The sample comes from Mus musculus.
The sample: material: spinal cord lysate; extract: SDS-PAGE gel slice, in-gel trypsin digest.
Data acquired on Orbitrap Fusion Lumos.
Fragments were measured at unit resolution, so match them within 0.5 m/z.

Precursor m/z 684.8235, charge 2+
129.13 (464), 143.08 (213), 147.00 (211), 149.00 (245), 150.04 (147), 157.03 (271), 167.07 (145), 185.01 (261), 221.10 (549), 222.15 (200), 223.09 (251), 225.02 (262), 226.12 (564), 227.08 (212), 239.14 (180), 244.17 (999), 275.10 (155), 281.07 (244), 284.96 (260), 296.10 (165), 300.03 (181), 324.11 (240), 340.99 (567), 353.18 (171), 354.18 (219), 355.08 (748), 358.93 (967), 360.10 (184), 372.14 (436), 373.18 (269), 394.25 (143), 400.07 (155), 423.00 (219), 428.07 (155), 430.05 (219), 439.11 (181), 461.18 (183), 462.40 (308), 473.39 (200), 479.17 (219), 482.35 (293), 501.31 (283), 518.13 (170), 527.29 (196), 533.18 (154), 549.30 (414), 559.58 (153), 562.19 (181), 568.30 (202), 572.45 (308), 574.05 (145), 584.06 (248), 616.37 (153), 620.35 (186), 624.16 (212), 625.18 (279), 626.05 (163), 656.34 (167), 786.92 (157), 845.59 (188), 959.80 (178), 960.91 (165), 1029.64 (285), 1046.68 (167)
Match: [Ammonia-loss]-QNPSNTNEEKPK (almost certain, 99%)
PTMs: ammonia loss on the N-terminus
Formula: C56H89N17O23
Precursor mass error: +0.5 ppm
Explained intensity: 23%
Backbone bonds with an ion: 7 of 11
Source protein: WW domain-binding protein 4 (Wbp4, Q61048)
Residues: 275-286
Protein's organism: Mus musculus
Neutral mass: 1367.632 Da
Stretches of unproven order: Q1-N2, P3-N5, N7-E8
Annotated peaks: 244.17 = y2; 226.12 = b2; 129.13 = y1-18; 372.14 = y3; 572.45 = y10^2; 501.31 = y4; 625.18 = b6; 354.18 = y3-18; 147.00 = y1; 845.59 = y7